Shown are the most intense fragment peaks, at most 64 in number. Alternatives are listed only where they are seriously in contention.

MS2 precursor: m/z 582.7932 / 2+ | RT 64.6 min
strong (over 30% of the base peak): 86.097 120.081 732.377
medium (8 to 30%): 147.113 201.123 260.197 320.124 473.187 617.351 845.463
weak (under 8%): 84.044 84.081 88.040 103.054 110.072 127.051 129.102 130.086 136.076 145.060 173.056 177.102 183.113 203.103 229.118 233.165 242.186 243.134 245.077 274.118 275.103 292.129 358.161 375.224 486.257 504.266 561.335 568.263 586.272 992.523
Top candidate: DGFIDIEDLK
P(correct): 0.99
Calculated monoisotopic mass: 1163.5710 Da; Error: +0.7 ppm; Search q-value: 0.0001; Precursor neutral mass: 1163.572 Da
Peaks accounted for: 120.081 [imm F], 732.377 [y6], 86.097 [imm L/I], 845.463 [y7], 617.351 [y5], 260.197 [y2], 320.124 [b3], 473.187 [internal DIED], 147.113 [y1], 201.123 [internal ID-CO], 504.266 [y4], 229.118 [internal ID], 375.224 [y3], 358.161 [internal DIE], 129.102 [y1-H2O], 84.081 [imm K-NH3], 173.056 [b2], 245.077 [internal ED], 130.086 [y1-NH3], 292.129 [a3], 486.257 [y4-H2O], 145.060 [a2], 88.040 [a1], 992.523 [y8], 84.044 [imm E-H2O], 243.134 [internal IE], 242.186 [y2-H2O]

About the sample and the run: The biological material was derived from Schistosoma mansoni. Experimental condition: material: esophageal fragment; time: adult, 45 days after mouse infection. Protease: trypsin.